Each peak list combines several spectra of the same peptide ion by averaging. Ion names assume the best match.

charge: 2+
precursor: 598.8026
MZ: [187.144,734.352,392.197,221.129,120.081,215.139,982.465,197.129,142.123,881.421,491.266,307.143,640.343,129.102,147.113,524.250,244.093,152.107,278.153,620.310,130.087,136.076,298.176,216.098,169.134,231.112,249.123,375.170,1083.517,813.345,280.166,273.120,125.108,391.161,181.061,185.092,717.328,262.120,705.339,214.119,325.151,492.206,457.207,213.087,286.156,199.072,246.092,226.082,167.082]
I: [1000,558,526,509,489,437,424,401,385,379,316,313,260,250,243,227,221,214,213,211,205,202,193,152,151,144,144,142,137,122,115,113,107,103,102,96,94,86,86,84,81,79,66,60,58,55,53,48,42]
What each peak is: 120.081 is imm(F), 129.102 is y1-H2O, 130.087 is y1-NH3, 147.113 is y1, 187.144 is a2, 197.129 is b2-H2O, 214.119 is internal VN, 215.139 is b2, 216.098 is internal NE-CO, 221.129 is internal TF-CO, 226.082 is internal NE-H2O, 231.112 is internal TF-H2O, 244.093 is internal NE, 246.092 is internal NM, 249.123 is internal TF, 262.120 is internal FN, 278.153 is y2, 298.176 is b3-H2O, 375.170 is y3-NH3, 391.161 is internal FNE, 392.197 is y3, 457.207 is internal NEVN, 491.266 is y4, 492.206 is internal TFNE, 620.310 is y5, 717.328 is y6-NH3, 734.352 is y6, 881.421 is y7, 982.465 is y8, 1083.517 is y9
Potential peptides:
#1 LTTFNEVNMK: 99%
Modifications: none
Formula: C52H85N13O17S
Bond coverage: 9 of 9
Protein: Dihydrolipoyllysine-residue succinyltransferase component of 2-oxoglutarate dehydrogenase complex (sucB, P0AFG6)
Residues: 202-211

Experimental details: Species: Escherichia coli. Spectra were acquired by HCD fragmentation.